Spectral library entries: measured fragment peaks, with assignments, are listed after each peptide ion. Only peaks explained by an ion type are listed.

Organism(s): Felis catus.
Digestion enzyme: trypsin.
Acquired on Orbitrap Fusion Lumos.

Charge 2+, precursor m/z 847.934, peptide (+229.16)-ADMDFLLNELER
102.055  0.069 imm E
120.080  0.260 imm F
175.118  0.616 y1
228.134  0.111 internal LN
230.169  0.782 cleaved tag
243.133  0.075 internal EL
244.092  0.209 internal NE
273.211  0.159 a1
301.206  0.161 b1
357.176  0.115 internal LNE
394.142  0.058 internal MDF
416.233  0.561 b2
417.244  0.221 y3
546.289  0.124 y4
547.275  0.119 b3
660.329  0.078 y5
662.300  1.000 b4
773.416  0.121 y6
781.370  0.094 a5
809.368  0.757 b5
838.927  0.091 precursor-H2O++
886.499  0.169 y7
894.456  0.161 a6
922.452  0.916 b6
1033.564  0.946 y8
1035.535  0.347 b7
1148.591  0.148 y9
1149.577  0.192 b8
1278.619  0.171 b9
1279.630  0.576 y10
1394.655  0.240 y11
How sure: very high, 99%